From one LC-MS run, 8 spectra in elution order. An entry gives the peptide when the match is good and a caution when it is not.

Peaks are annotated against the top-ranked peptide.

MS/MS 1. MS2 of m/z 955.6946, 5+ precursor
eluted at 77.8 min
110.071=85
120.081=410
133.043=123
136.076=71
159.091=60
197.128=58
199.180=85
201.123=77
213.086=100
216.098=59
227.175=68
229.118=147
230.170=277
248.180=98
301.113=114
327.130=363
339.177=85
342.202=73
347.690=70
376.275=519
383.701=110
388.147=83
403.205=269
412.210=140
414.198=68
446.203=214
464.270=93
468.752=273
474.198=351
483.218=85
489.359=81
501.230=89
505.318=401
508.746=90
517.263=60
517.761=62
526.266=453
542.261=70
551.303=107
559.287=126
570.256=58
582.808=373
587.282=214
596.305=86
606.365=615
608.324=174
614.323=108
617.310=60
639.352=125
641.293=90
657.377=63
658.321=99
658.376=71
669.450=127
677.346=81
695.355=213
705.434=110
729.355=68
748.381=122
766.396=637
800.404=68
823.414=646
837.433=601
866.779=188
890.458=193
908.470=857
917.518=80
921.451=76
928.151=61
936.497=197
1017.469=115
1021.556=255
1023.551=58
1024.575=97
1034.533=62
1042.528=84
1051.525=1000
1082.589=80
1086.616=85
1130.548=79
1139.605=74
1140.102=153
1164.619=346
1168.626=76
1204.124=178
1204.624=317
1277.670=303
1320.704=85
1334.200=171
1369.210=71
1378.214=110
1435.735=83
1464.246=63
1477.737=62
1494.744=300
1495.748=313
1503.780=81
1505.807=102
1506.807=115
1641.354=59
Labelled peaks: y1 +K[TMT6plex] 376.275; y2 +E 505.318; y3 +T 606.365; y4 +C[Carbamidomethyl] 766.396; y4²⁺ 383.701; y5 +A 837.433; y6 +A 908.470; y7 +I 1021.556; y8 +F 1168.626; y11 +PDN 1494.744; b2 +[TMT6plex]-AY 464.270; b3 +S 551.303; b4 +G 608.324; b5 +S 695.355; b6 +Q 823.414; b7 +I 936.497; b8 +D 1051.525; b9 +I 1164.619; b12 +LID 1505.807; b15²⁺ +QGK[TMT6plex] 1024.575; b17²⁺ +DD 1139.605; b18²⁺ +E 1204.124; b20²⁺ +FL 1334.200; y4-H2O 748.381; y6-H2O 890.458; b5-H2O 677.346; b21-NH3²⁺ 1369.210; int. IL-CO 199.180; int. LS 201.123; int. PD 213.086; int. SQ 216.098; int. IL 227.175; int. ID 229.118; int. DQG 301.113; int. PDN 327.130; int. IDI 342.202; int. SN[Deamidated]GQ 388.147; int. IDQG 414.198; int. PDNF 474.198; int. PDNFI 587.282; int. PDNFIA 658.321; int. DQGK[TMT6plex] 658.376; imm. F 120.081; imm. C(cam) 133.043; imm. Y 136.076; intact tag 230.170; b17²⁺ iso1 1140.102; b18²⁺ iso1 1204.624; y11 iso1 1495.748; b12 iso1 1506.807
Sequence: [TMT6plex]-AYSGSQIDILIDQGK[TMT6plex]DDEFLSN[Deamidated]GQLLPDNFIAAC[Carbamidomethyl]TEK[TMT6plex] (0.75) or [TMT6plex]-AYSGSQIDILIDQGK[TMT6plex]DDEFLSNGQLLPDNFIAAC[Carbamidomethyl]TEK[TMT6plex] picked at isotope +1 (0.05)

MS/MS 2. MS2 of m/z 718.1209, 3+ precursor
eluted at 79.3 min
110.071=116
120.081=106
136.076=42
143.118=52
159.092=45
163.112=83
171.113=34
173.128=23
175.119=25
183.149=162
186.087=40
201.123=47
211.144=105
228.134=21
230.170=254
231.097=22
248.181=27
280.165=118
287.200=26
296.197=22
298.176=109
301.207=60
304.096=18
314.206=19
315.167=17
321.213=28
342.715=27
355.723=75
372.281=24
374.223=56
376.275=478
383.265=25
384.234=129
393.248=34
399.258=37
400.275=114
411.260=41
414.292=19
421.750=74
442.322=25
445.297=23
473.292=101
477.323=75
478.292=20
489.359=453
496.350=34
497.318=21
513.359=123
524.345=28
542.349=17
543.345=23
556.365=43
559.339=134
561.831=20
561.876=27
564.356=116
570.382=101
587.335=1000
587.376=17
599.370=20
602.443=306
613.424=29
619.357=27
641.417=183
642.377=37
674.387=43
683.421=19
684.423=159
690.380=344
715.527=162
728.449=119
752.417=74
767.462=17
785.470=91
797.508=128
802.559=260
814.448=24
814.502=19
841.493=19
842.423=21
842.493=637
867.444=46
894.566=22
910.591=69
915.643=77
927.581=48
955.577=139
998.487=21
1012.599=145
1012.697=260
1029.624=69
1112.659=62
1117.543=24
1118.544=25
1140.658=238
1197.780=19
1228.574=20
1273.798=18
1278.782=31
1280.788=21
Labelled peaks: y1 +K[TMT6plex] 376.275; y2 +L 489.359; y3 +L 602.443; y4 +L 715.527; y5 +S 802.559; y6 +L 915.643; y7 +P 1012.697; y9 +GQ 1197.780; b1 +[TMT6plex]-A 301.207; b2 +V 400.275; b3 +L 513.359; b4 +G 570.382; b5 +A 641.417; b6 +S 728.449; b7 +G 785.470; b8 +G 842.493; b9 +I 955.577; b10 +G 1012.599; b11 +Q 1140.658; y8-H2O²⁺ 561.876; b7-H2O 767.462; a2 372.281; a5 613.424; a8 814.502; a9 927.581; a11 1112.659; int. LG-CO 143.118; int. LG 171.113; int. LS-CO 173.128; int. PL-CO 183.149; int. GQ 186.087; int. LS 201.123; int. PL 211.144; int. GGI 228.134; int. PLS-H2O 280.165; int. LSL-H2O 296.197; int. PLS 298.176; int. LSL 314.206; int. SGGI 315.167; int. PLSL 411.260; int. PLSLL 524.345; intact tag 230.170
Sequence: [TMT6plex]-AVLGASGGIGQPLSLLLK[TMT6plex] (0.99)
Mass error: +0.6 ppm; Backbone bonds with an ion: 17 of 17; Protein: Malate dehydrogenase, mitochondrial (Mdh2, P08249); Position in protein: 28-45

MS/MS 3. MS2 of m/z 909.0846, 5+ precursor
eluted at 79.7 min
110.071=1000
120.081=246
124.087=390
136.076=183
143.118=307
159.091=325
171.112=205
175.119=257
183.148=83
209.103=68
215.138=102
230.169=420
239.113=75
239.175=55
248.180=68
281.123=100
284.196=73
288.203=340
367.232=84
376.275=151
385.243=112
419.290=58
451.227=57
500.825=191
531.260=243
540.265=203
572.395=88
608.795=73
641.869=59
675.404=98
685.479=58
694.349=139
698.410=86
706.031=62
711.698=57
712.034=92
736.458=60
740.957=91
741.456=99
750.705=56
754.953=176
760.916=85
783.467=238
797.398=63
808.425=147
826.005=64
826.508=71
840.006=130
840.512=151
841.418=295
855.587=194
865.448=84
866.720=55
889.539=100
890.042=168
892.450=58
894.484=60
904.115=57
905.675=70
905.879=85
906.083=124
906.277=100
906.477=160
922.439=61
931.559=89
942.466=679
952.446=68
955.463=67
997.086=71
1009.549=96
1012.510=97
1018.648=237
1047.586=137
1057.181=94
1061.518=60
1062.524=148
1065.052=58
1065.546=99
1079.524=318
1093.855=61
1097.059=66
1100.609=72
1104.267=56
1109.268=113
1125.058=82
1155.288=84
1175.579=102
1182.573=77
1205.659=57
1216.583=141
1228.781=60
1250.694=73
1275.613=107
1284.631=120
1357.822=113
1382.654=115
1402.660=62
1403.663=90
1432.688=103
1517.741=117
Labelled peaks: y1 +R 175.119; y2 +L 288.203; y5 +YNE 694.349; y6 +F 841.418; y7 +T 942.466; y8 +H 1079.524; y8²⁺ 540.265; y9 +H 1216.583; y9²⁺ 608.795; y10 +W 1402.660; y14³⁺ 711.698; y19²⁺ 1382.654; b2 +GI 171.112; b3 +L 284.196; b4 +T 385.243; b6 +LK[TMT6plex] 855.587; b7 +Y 1018.648; b9 +PI 1228.781; b10 +E 1357.822; b14²⁺ 889.539; b16²⁺ +TN 997.086; b22³⁺ 1009.549; b24³⁺ +IW 1109.268; y8-H2O 1061.518; y8-H2O²⁺ 531.260; b4-H2O 367.232; b6-H2O²⁺ 419.290; b7-H2O²⁺ 500.825; b15-NH3²⁺ 931.559; a2 143.118; precursor-NH3⁵⁺ 905.675; int. LT 215.138; int. HT 239.113; int. TLK[TMT6plex] 572.395; int. LTLK[TMT6plex] 685.479; imm. H 110.071; imm. F 120.081; imm. Y 136.076; imm. W 159.091; intact tag 230.169; y14³⁺ iso1 712.034; b14²⁺ iso1 890.042; precursor-NH3⁵⁺ iso1 905.879; precursor-NH3⁵⁺ iso2 906.083; precursor-NH3⁵⁺ iso3 906.277; y10 iso1 1403.663
Sequence: GILTLK[TMT6plex]YPIEHGIITNWDDMEK[TMT6plex]IWHHTFYNELR (0.99)
Mass error: +2.1 ppm; Backbone bonds with an ion: 19 of 32

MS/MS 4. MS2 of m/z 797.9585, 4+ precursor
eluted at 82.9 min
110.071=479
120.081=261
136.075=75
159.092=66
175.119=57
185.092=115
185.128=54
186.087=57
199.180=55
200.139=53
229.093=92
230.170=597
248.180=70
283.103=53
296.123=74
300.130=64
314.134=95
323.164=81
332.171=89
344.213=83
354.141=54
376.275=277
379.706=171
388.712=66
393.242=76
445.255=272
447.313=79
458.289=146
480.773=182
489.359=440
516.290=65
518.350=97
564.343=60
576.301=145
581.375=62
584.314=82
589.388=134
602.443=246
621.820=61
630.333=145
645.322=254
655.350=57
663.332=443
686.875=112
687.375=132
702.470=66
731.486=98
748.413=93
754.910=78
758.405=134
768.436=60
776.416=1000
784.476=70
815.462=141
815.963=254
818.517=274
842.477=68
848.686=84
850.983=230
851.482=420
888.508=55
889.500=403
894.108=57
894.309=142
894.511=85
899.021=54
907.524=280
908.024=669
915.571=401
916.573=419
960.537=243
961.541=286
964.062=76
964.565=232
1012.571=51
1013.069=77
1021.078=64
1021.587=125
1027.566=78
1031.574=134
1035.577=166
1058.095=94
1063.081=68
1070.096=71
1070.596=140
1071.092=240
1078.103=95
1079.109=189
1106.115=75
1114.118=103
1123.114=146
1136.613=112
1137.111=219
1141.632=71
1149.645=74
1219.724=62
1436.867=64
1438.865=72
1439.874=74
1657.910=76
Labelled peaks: y2 +K[TMT6plex]L 489.359; y3 +L 602.443; y4 +E 731.486; y5 +S 818.517; y6 +P 915.571; y6²⁺ 458.289; y13²⁺ 815.462; y14²⁺ +A 850.983; y15²⁺ +L 907.524; y16²⁺ +L 964.062; y17²⁺ +N 1021.078; y18²⁺ +N 1078.103; b1 +[TMT6plex]-N 344.213; b2 +T 445.255; b3 +M 576.301; b4 +S 663.332; b5 +L 776.416; b6 +L 889.500; b7 +A 960.537; b8 +A 1031.574; b19²⁺ 1070.596; y17-NH3²⁺ 1012.571; b4-H2O 645.322; b5-H2O 758.405; b17-H2O²⁺ 961.541; int. PSE-H2O 296.123; int. ANN 300.130; int. PSE 314.134; int. PSELK[TMT6plex] 784.476; intact tag 230.170; y13²⁺ iso1 815.963; y14²⁺ iso1 851.482; y15²⁺ iso1 908.024; y6 iso1 916.573; y16²⁺ iso1 964.565; y17-NH3²⁺ iso1 1013.069; y17²⁺ iso1 1021.587; b19²⁺ iso1 1071.092
Sequence: [TMT6plex]-NTMSLLAANNLLAGLRGEAMPSELK[TMT6plex]L picked at isotope +3 (0.85)
Backbone bonds with an ion: 19 of 25; Protein: Glyoxylate reductase/hydroxypyruvate reductase (Grhpr, Q91Z53); Position in protein: 303-328

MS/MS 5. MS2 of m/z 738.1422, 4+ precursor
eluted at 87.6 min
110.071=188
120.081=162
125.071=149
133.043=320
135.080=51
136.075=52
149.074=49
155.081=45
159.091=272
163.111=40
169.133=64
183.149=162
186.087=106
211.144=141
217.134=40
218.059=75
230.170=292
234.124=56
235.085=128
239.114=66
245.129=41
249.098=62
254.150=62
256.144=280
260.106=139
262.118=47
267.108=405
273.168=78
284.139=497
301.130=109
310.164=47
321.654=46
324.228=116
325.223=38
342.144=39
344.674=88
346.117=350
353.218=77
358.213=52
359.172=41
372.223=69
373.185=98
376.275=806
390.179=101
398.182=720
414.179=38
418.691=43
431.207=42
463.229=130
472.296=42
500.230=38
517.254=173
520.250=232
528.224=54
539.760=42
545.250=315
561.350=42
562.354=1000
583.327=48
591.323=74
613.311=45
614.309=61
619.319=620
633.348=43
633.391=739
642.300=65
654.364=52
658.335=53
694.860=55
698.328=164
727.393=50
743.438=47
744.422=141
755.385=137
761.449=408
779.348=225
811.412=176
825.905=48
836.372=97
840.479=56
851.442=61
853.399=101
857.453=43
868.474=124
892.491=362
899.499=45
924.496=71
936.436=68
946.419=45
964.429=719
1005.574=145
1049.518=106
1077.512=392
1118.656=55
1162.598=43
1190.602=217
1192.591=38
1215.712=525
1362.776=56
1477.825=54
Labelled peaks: y1 +K[TMT6plex] 376.275; y2 +W 562.354; y3 +A 633.391; y4 +Q 761.449; y5 +M 892.491; y6 +L 1005.574; y7 +L 1118.656; y8 +P 1215.712; y9 +F 1362.776; b2 +HE 267.108; b4 +PV 463.229; b5 +G 520.250; b6 +V 619.319; b6²⁺ 310.164; b7 +C[Carbamidomethyl] 779.348; b7²⁺ 390.179; b8 +G 836.372; b8²⁺ 418.691; b9 +Q 964.429; b10 +I 1077.512; b11 +I 1190.602; y2-NH3²⁺ 273.168; y4-H2O 743.438; y4-NH3 744.422; b2-H2O 249.098; b9-H2O 946.419; a2 239.114; a6 591.323; a9 936.436; a10 1049.518; a11 1162.598; int. IP-CO 183.149; int. GQ 186.087; int. IP 211.144; int. FP-CO 217.134; int. C[Carbamidomethyl]G 218.059; int. NF-CO 234.124; int. FP 245.129; int. PVG 254.150; int. PW-CO 256.144; int. VC[Carbamidomethyl] 260.106; int. NF 262.118; int. PW 284.139; int. WN 301.130; int. IIP 324.228; int. C[Carbamidomethyl]GQ 346.117; int. PVGV 353.218; int. FPL 358.213; int. NFP 359.172; int. PWN 398.182; int. PWNF 545.250; int. PLLMQ 583.327; int. PWNFP 642.300; int. PLLMQA 654.364; int. PWNFPL 755.385; imm. H 110.071; imm. F 120.081; imm. C(cam) 133.043; imm. W 159.091; intact tag 230.170
Sequence: HEPVGVC[Carbamidomethyl]GQIIPWNFPLLMQAWK[TMT6plex] (0.99)
Mass error: +0.0 ppm; Backbone bonds with an ion: 18 of 22; Protein: Aldehyde dehydrogenase, mitochondrial (Aldh2, P47738); Position in protein: 175-197

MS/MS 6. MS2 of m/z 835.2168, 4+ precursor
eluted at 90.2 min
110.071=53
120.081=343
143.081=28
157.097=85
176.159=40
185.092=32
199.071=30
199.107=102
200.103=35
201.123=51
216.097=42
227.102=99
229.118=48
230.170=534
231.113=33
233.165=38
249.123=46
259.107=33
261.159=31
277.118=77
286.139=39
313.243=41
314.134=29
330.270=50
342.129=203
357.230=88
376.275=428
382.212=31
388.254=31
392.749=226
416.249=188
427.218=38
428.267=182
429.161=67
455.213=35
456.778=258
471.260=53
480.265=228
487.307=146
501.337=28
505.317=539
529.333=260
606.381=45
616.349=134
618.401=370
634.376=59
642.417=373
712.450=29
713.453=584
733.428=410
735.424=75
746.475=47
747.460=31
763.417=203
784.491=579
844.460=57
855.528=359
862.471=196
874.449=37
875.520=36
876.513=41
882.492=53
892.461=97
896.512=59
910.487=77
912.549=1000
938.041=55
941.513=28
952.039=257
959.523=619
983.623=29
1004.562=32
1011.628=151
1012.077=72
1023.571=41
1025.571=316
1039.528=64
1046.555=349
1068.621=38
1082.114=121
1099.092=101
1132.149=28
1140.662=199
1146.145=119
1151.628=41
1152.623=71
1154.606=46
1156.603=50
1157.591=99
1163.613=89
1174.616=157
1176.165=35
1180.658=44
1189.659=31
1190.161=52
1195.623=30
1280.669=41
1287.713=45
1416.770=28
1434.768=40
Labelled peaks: y1 +K[TMT6plex] 376.275; y2 +E 505.317; y3 +L 618.401; y4 +D 733.428; y5 +E 862.471; y6 +P 959.523; y6²⁺ 480.265; y7 +S 1046.555; y8 +Q 1174.616; y10 +FI 1434.768; y11²⁺ +K[TMT6plex] 896.512; y14²⁺ +FEE 1099.092; y15²⁺ +E 1163.613; b1 +[TMT6plex]-W 416.249; b2 +L 529.333; b3 +L 642.417; b4 +A 713.453; b5 +A 784.491; b6 +A 855.528; b7 +G 912.549; b9 +VE 1140.662; b11 +FE 1416.770; b13²⁺ +EK[TMT6plex] 952.039; b14²⁺ +F 1025.571; b15²⁺ +I 1082.114; b16²⁺ +Q 1146.145; b17²⁺ +S 1189.659; y2-H2O 487.307; y5-H2O 844.460; y6-H2O 941.513; y6-H2O²⁺ 471.260; y8-H2O 1156.603; y8-NH3 1157.591; y15-H2O²⁺ 1154.606; b17-H2O²⁺ 1180.658; a1 388.254; a2 501.337; int. AA 143.081; int. GV 157.097; int. SP 185.092; int. PE-CO 199.107; int. AAG 200.103; int. VE-CO 201.123; int. QS 216.097; int. PE 227.102; int. VE 229.118; int. FI-CO 233.165; int. EF-CO 249.123; int. EF-H2O 259.107; int. FI 261.159; int. EF 277.118; int. GVE 286.139; int. SPE 314.134; int. PED 342.129; int. SPED 429.161; int. PEDL 455.213; int. EEK[TMT6plex] 616.349; int. EK[TMT6plex]F 634.376; int. K[TMT6plex]FIQ 746.475; int. EK[TMT6plex]FI 747.460; int. FEEK[TMT6plex] 763.417; imm. F 120.081; intact tag 230.170; b17²⁺ iso1 1190.161
Sequence: [TMT6plex]-WLLAAAGVEFEEK[TMT6plex]FIQSPEDLEK[TMT6plex] picked at isotope +1 (0.99)
Backbone bonds with an ion: 21 of 22

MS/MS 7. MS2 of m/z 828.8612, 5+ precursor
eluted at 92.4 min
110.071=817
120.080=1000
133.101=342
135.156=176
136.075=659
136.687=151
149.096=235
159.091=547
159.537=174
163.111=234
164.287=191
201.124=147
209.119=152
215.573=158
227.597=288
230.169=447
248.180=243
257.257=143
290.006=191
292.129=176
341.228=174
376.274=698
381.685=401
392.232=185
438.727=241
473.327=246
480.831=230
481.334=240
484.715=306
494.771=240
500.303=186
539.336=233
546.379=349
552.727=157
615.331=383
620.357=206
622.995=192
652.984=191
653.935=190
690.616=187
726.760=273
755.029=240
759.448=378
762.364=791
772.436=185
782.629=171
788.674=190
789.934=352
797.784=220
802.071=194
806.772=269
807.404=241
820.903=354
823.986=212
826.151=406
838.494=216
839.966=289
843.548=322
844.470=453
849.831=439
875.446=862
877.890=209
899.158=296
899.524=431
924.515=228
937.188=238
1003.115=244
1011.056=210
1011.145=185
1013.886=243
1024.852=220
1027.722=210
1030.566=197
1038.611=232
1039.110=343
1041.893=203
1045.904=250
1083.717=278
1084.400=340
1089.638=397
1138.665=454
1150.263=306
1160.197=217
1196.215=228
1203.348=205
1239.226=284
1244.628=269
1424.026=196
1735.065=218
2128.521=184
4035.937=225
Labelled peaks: y1 +K[TMT6plex] 376.274; y4²⁺ +NLK[TMT6plex] 480.831; y14²⁺ 1038.611; y16²⁺ +VT 1138.665; y16³⁺ 759.448; y18³⁺ +SI 826.151; y19³⁺ +A 849.831; b3 +[TMT6plex]-QAA 500.303; b4 +D 615.331; b5 +M[Oxidation] 762.364; b6 +I 875.446; imm. F 120.080; intact tag 230.169; y4²⁺ iso1 481.334; y14²⁺ iso1 1039.110
Sequence: [TMT6plex]-QAADM[Oxidation]ILLDDNFASIVTGVEEGRLIFDNLK[TMT6plex]K[TMT6plex] picked at isotope +1 (0.90)
Backbone bonds with an ion: 10 of 30

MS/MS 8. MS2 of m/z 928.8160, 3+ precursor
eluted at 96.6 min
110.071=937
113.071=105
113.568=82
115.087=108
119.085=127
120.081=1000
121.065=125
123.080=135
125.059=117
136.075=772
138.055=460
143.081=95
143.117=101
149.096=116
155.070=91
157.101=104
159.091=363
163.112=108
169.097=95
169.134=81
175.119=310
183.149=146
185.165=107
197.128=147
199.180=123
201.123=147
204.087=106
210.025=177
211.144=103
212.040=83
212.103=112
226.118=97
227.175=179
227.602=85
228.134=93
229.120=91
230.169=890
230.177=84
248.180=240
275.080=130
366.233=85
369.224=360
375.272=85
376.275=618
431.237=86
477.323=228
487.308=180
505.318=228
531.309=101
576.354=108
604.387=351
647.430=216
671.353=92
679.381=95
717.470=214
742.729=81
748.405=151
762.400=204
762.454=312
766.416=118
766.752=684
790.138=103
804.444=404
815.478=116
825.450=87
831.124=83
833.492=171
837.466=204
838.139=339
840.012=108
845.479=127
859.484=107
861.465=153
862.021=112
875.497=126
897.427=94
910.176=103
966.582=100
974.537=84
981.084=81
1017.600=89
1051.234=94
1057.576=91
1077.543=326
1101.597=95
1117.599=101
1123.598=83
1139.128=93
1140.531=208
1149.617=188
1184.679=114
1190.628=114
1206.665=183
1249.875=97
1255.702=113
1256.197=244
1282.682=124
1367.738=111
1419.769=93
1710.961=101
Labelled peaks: y1 +K[TMT6plex] 376.275; y2 +E 505.318; y3 +A 576.354; y5 +GD 748.405; y8 +YNN[Deamidated] 1140.531; b5 762.400; b6 +V 861.465; b8 +SE 1077.543; b9 +I 1190.628; y2-H2O 487.308; imm. Y 136.075; imm. W 159.091; intact tag 230.169
Sequence: [TMT6plex]-SGTTWVSEILDLIYNN[Deamidated]GDAEK[TMT6plex] (0.70) or [TMT6plex]-SGTTWVSEILDLIYN[Deamidated]NGDAEK[TMT6plex] (0.10)

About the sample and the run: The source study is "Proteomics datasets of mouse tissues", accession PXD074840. The sample was sourced from Mus musculus. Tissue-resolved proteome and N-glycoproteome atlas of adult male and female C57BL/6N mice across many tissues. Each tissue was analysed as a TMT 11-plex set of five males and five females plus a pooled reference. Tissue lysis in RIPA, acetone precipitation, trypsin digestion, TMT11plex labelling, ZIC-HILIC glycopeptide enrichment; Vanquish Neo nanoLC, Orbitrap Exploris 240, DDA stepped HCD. Recorded for this sample: strain: C57BL/6N; sex: male and female mixed in TMT set. Proteins were cut into peptides with trypsin. Spectra were recorded on Orbitrap Exploris 240 using HCD fragmentation.